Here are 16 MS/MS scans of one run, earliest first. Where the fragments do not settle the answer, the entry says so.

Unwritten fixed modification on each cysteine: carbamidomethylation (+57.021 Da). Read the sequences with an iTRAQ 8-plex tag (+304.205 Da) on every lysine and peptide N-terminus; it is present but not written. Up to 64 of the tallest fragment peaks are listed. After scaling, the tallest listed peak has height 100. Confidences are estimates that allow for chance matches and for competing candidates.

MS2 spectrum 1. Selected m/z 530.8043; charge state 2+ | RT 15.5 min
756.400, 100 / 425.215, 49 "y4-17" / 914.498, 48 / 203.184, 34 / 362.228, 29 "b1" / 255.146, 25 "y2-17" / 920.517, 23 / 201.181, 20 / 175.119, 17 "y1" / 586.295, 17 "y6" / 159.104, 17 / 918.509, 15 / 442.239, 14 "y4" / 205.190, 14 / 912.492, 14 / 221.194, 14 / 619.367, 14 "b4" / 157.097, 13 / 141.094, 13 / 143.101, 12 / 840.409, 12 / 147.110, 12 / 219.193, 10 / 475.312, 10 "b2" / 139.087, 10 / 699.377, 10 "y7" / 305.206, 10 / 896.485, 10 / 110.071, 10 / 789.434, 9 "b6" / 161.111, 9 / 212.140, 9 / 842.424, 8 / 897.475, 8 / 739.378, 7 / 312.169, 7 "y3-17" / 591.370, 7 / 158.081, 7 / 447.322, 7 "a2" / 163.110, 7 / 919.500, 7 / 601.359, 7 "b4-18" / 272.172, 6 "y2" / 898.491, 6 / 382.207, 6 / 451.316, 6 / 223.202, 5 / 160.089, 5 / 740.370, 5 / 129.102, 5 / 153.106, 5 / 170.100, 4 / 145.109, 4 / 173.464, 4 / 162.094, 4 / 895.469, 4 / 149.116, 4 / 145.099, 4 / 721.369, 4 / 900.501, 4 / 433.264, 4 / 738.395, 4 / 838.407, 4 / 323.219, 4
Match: GIGSP(ox)GPR
Estimated probability: 60%
Other possibilities: other (40%)

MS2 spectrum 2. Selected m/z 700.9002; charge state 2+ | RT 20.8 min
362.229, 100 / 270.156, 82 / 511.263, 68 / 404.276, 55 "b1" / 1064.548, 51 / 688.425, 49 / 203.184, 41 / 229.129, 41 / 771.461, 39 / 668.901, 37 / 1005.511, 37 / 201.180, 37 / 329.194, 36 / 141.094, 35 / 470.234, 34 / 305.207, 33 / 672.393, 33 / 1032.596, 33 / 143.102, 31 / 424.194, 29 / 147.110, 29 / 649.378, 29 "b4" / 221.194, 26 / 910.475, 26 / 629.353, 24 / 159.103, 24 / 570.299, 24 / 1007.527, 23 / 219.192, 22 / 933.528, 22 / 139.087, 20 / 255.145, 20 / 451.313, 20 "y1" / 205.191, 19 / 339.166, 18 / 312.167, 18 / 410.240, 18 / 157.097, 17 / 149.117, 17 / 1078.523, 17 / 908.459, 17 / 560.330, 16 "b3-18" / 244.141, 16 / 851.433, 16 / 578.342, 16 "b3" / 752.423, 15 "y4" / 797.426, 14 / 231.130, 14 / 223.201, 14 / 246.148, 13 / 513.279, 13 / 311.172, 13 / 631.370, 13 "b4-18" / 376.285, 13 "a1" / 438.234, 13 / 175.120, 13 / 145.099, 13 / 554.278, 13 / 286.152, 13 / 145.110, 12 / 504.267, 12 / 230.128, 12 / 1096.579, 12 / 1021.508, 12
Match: VSSAP(ox)GMK
Estimated probability: 35%
Other possibilities: VSSAPGM(ox)K (20%); other (45%)

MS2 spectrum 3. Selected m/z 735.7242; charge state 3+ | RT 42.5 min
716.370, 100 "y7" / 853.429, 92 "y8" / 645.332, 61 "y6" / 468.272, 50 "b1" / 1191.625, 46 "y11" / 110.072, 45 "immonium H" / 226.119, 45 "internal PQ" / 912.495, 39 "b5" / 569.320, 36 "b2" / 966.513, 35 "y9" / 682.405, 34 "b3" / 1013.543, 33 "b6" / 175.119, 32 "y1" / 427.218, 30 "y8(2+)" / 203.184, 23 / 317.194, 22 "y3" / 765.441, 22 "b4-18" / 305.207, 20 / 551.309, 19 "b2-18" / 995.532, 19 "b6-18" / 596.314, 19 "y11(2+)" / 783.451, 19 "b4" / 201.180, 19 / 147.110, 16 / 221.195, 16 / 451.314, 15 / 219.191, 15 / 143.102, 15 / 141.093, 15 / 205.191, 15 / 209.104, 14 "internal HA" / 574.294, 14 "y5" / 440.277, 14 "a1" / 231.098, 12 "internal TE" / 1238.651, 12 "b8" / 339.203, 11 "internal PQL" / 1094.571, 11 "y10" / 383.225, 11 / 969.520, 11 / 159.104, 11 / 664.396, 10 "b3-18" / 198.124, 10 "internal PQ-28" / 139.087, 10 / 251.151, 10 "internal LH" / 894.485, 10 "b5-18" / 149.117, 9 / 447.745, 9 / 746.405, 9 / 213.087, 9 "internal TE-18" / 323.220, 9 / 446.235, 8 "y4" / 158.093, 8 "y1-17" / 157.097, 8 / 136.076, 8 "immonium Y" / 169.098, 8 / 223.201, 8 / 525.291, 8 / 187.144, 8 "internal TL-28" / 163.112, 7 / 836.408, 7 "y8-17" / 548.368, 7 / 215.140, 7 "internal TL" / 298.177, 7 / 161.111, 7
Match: YTLTETPQLHAAQEAAR isolated at M+1
Estimated probability: 99%
Share of listed intensity explained: 76%

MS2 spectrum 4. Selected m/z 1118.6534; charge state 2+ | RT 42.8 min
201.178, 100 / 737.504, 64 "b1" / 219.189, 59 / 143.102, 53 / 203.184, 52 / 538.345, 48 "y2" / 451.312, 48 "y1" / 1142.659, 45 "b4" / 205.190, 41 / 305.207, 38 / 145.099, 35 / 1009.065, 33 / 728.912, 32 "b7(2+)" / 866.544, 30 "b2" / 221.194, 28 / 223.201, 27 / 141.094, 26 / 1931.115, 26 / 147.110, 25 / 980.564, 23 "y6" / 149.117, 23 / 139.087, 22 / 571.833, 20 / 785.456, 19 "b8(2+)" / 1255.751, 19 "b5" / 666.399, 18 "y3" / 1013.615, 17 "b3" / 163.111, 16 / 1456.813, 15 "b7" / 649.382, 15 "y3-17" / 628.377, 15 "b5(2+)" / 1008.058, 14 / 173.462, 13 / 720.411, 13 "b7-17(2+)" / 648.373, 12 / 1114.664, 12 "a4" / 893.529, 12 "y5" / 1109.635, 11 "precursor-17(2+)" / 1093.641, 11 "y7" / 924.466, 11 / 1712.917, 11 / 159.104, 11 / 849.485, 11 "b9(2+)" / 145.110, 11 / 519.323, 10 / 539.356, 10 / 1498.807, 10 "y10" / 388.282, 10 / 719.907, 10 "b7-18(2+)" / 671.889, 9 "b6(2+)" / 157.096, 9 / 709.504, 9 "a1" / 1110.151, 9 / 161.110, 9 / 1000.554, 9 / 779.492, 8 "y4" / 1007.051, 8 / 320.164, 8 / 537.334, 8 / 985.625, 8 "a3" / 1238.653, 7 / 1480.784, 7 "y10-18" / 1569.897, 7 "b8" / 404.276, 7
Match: KEFEISNLQSK isolated at M+1
Estimated probability: 50%
Other possibilities: KEFELSNLQSK isolated at M+1 (50%)

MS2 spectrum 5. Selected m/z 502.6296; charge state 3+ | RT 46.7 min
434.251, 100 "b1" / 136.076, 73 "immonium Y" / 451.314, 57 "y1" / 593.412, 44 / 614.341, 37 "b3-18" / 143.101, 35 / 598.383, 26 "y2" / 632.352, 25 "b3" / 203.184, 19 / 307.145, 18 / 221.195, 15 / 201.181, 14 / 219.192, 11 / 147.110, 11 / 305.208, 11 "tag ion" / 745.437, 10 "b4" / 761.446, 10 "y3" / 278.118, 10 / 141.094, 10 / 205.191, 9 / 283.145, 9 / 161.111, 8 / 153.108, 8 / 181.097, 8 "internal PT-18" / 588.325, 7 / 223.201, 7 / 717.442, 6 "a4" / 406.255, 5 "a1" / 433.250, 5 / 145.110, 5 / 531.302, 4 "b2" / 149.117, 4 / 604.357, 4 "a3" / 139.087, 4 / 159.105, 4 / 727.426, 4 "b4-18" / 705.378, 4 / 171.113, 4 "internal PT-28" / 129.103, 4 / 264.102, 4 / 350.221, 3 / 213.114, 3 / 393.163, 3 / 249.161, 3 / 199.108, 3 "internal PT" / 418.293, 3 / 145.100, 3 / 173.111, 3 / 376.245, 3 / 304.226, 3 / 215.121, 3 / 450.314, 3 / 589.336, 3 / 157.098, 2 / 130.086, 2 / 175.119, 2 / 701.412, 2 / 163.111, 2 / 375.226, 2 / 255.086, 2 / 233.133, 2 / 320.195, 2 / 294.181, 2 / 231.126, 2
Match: EPTIYFK
Estimated probability: 99%
Share of listed intensity explained: 54%
Protein match: Calreticulin (CALR, P28491)
Position in protein: 18-24

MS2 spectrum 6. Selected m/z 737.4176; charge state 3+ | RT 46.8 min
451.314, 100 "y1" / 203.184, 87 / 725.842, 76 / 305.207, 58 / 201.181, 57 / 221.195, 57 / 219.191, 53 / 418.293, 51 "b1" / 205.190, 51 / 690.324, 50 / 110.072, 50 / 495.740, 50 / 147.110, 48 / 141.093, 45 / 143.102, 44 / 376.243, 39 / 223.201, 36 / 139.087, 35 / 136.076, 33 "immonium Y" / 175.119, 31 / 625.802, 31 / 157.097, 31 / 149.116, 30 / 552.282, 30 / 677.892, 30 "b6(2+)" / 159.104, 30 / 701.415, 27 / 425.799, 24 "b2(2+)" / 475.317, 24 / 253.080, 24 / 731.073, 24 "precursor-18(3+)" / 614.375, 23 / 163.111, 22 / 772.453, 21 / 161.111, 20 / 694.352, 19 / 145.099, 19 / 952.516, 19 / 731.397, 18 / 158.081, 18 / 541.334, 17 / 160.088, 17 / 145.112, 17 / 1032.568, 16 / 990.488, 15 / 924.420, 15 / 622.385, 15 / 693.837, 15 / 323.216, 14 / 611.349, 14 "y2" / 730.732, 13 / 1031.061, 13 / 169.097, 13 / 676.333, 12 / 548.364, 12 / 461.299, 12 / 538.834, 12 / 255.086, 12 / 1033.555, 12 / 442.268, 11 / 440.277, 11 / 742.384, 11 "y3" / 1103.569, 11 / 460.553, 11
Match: LKPEYDIMCK isolated at M+1
Estimated probability: 99%
Share of listed intensity explained: 15%

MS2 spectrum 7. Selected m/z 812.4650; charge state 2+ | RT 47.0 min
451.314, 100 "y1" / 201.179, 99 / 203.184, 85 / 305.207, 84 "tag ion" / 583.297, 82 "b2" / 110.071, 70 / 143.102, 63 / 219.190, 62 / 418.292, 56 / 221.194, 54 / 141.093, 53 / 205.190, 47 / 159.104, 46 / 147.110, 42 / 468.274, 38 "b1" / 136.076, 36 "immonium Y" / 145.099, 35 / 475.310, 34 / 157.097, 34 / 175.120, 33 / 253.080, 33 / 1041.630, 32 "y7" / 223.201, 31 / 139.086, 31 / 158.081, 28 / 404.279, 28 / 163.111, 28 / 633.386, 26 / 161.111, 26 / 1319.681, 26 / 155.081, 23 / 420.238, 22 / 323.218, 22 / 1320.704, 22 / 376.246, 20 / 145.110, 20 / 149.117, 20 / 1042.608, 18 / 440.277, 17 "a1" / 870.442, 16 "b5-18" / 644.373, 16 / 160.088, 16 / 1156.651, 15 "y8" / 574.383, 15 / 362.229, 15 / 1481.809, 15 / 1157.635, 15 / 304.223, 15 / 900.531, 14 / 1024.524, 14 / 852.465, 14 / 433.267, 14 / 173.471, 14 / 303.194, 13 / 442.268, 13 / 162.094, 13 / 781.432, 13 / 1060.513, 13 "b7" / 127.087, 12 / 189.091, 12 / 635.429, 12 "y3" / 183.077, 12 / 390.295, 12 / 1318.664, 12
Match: YN(deam)SFATALK
Estimated probability: 98%
Share of listed intensity explained: 23%

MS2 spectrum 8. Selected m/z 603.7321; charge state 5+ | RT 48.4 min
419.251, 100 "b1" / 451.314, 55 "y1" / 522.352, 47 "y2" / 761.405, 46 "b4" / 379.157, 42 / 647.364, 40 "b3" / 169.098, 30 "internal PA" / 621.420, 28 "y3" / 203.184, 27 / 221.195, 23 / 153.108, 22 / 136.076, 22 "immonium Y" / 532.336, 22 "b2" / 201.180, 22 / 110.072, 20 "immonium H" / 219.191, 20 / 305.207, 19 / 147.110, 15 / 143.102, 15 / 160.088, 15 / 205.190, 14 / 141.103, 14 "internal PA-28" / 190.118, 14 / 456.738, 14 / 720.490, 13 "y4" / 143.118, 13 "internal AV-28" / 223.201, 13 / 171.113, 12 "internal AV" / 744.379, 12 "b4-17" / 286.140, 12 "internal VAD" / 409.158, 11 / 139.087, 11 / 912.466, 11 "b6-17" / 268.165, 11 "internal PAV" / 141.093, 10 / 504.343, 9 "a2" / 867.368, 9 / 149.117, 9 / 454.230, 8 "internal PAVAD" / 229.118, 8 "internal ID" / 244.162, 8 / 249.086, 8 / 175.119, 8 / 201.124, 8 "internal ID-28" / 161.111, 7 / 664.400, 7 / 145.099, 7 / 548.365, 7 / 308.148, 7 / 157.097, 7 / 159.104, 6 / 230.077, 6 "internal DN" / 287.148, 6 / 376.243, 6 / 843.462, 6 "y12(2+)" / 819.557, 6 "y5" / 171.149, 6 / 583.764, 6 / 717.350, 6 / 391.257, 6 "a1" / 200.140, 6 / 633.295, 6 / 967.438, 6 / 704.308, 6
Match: NIDNPAVADIYTEHAHQVVVAK isolated at M+2
Estimated probability: 90%
Share of listed intensity explained: 56%

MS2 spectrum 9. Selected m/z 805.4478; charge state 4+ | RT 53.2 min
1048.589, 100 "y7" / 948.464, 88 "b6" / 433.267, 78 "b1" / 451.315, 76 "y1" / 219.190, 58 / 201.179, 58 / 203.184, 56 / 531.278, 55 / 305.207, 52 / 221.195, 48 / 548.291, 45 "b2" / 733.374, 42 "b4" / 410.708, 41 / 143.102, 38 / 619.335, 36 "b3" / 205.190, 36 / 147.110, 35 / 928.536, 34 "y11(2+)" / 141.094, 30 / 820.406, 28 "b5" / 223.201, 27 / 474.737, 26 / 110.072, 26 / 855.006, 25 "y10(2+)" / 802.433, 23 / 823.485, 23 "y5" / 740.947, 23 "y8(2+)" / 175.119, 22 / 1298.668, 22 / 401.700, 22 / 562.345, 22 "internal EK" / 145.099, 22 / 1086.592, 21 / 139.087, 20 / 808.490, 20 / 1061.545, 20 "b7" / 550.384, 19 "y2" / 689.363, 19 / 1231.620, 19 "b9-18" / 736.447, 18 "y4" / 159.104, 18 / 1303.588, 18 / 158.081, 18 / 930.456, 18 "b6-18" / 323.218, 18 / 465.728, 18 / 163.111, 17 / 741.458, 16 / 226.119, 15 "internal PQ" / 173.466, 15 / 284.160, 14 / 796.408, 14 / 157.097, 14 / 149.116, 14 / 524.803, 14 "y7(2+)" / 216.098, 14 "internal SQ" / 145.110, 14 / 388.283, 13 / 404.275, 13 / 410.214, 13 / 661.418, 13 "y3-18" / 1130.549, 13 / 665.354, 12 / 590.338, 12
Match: QN(deam)ANSQLSTLFVEKPQSGEVK isolated at M+1
Estimated probability: 90%
Share of listed intensity explained: 42%

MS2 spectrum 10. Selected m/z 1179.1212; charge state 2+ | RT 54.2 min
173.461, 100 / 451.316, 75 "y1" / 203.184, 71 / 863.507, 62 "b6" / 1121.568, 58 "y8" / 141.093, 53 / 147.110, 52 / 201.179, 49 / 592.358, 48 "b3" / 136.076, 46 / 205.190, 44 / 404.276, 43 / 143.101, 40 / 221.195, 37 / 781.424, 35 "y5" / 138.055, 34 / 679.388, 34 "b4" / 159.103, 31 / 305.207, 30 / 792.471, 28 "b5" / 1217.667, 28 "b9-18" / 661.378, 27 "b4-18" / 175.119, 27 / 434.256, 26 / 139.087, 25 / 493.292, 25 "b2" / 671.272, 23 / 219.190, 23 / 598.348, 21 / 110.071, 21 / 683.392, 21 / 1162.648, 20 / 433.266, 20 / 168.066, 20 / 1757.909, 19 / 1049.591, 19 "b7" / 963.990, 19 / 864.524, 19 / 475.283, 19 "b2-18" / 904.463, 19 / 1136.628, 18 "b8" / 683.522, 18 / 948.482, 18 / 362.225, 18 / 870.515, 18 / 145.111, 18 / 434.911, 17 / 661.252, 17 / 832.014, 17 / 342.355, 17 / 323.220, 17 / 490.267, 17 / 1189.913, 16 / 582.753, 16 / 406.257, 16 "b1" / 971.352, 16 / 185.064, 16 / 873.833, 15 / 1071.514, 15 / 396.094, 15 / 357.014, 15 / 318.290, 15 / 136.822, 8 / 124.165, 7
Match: TSVSLAWSVPQDEGGSK isolated at M+1
Estimated probability: 98%
Share of listed intensity explained: 27%

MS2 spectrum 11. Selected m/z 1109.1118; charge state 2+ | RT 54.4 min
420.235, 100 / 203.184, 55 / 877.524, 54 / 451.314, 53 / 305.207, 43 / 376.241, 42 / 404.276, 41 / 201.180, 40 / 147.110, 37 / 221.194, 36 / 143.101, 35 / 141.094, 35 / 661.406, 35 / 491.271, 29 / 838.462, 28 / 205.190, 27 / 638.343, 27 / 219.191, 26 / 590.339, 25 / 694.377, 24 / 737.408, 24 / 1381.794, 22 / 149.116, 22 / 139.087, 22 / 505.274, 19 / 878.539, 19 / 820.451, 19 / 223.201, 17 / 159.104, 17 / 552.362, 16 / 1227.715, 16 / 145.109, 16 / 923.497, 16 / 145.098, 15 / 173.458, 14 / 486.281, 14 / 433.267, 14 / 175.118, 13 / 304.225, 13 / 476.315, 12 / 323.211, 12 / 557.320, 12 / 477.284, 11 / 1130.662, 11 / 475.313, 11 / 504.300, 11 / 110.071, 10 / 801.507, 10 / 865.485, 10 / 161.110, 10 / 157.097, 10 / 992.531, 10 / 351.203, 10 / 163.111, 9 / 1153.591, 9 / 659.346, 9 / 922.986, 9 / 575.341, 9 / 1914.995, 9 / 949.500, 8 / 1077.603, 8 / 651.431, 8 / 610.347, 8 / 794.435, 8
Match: no peptide assigned

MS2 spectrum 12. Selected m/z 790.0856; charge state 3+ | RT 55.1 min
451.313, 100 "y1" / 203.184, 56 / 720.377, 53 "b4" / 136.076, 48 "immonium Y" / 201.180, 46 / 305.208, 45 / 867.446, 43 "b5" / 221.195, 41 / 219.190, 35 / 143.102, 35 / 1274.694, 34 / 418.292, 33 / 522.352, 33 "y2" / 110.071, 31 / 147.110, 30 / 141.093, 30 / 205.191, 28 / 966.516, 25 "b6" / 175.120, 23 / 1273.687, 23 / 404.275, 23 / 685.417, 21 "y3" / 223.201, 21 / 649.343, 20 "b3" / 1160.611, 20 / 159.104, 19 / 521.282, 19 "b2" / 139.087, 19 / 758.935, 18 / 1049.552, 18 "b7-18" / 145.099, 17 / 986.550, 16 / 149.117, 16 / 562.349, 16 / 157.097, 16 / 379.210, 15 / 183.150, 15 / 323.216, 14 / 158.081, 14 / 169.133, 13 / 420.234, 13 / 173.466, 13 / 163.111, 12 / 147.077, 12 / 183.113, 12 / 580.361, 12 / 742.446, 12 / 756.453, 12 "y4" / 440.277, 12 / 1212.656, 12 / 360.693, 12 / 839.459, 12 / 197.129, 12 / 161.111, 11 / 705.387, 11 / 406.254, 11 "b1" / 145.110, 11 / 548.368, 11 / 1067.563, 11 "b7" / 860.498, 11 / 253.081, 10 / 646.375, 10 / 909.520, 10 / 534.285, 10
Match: TDQAFVTLTTN(deam)DAYAK
Estimated probability: 60%
Other possibilities: TDQAFVTLTTNDAYAK isolated at M+1 (30%)

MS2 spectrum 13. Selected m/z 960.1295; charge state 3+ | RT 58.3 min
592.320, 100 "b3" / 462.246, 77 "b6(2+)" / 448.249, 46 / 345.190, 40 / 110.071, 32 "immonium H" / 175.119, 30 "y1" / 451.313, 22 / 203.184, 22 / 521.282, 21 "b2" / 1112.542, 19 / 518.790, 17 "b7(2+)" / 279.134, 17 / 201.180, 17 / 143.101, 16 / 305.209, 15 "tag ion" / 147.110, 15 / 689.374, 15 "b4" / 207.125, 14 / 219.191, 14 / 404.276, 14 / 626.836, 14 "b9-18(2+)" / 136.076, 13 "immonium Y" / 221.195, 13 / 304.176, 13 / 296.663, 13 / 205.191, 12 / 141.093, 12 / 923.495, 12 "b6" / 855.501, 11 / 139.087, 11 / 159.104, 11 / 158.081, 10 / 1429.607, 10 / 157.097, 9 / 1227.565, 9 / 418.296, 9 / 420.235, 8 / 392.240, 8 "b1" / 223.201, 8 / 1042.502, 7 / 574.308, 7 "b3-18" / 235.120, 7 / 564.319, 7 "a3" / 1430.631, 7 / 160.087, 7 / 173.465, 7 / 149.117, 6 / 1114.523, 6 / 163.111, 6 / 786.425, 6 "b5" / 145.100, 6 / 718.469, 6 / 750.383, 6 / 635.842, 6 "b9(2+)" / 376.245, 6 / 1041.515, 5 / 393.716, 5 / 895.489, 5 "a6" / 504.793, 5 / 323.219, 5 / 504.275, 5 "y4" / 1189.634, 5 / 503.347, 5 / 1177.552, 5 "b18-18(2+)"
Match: SEAPPHIFSISDNAYQYM(ox)LTDR isolated at M+3
Estimated probability: 60%
Other possibilities: SEAPPHIFSISDN(deam)AYQYM(ox)LTDR isolated at M+2 (15%); SEAPPHIFSISDNAYQ(deam)YM(ox)LTDR isolated at M+2 (10%)

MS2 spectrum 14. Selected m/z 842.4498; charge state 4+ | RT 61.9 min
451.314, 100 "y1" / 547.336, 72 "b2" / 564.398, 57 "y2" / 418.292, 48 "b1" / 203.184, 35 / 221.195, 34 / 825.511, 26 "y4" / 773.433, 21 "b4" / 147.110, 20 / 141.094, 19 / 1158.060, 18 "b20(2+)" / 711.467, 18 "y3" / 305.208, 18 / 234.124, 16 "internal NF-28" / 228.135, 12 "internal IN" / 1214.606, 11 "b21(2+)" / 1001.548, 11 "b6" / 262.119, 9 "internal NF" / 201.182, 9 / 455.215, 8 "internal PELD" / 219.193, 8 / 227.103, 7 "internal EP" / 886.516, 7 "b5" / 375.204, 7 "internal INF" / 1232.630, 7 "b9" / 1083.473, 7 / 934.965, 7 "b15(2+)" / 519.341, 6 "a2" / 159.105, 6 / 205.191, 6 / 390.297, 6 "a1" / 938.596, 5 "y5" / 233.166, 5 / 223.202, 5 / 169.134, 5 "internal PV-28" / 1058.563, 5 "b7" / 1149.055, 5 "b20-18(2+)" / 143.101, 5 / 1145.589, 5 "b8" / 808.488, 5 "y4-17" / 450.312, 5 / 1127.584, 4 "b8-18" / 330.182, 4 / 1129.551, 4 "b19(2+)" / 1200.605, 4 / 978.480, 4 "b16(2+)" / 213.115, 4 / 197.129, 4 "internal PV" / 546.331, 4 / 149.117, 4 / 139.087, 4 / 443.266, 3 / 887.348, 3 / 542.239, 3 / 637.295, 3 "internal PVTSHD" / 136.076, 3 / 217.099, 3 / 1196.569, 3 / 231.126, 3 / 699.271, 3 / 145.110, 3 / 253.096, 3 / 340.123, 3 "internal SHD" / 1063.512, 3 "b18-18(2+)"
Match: IEPELDGSSPVTSHDSSTNGLINFIK isolated at M+1
Estimated probability: 80%
Other possibilities: IEPELDGSSPVTSHDSSTN(deam)GLINFIK (15%)

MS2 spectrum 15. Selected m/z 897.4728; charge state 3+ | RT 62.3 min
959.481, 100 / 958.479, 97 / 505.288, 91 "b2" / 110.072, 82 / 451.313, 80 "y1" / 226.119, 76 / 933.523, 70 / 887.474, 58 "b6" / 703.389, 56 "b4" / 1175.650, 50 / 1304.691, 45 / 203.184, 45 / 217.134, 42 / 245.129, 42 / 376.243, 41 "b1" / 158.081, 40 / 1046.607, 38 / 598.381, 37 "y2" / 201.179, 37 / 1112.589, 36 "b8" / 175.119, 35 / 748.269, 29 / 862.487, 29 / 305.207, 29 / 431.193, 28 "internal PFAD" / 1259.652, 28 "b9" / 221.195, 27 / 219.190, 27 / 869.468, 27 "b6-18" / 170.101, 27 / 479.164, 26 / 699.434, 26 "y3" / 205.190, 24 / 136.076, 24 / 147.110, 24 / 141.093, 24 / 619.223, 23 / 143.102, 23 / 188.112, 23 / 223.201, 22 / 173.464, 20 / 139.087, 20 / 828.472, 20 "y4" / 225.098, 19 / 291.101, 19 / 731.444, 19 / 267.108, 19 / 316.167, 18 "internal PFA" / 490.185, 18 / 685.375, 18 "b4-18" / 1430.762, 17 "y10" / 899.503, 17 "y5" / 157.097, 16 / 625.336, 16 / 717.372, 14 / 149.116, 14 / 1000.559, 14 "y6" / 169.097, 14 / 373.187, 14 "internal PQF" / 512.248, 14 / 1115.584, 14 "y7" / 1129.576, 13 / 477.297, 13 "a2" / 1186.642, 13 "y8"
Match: AEPTPSPQFPFADTAETFK isolated at M+1
Estimated probability: 99%
Share of listed intensity explained: 32%

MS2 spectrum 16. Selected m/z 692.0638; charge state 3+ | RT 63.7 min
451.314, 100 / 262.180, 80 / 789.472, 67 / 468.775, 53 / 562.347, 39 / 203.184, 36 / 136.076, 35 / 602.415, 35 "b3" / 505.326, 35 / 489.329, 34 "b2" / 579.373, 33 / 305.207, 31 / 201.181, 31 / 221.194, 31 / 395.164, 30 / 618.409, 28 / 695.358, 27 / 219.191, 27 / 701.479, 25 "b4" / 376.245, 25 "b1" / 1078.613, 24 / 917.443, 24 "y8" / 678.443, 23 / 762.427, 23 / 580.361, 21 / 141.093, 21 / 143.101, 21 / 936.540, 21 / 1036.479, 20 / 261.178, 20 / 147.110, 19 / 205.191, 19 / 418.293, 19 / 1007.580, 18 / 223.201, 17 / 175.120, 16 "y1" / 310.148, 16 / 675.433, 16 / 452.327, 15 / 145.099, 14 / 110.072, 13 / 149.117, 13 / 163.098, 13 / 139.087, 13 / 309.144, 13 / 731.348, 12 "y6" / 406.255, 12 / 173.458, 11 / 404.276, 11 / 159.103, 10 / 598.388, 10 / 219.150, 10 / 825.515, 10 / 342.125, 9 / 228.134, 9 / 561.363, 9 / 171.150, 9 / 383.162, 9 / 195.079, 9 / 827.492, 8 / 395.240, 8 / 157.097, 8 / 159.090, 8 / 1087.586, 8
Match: ALIVLNNLSVNAENQR isolated at M+2
Estimated probability: 50%
Other possibilities: other (50%)

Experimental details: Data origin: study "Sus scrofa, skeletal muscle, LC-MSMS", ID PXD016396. The biological source of the sample is Sus scrofa domesticus. Muscle lysed in SDS/urea buffer with PMSF, reduced with TCEP, alkylated with iodoacetamide, trypsin digested, iTRAQ 8-plex labelled, pooled and fractionated; nano-LC-MS/MS on an Orbitrap instrument. Protein cleavage by trypsin. Instrument: Orbitrap Fusion; fragmentation: HCD.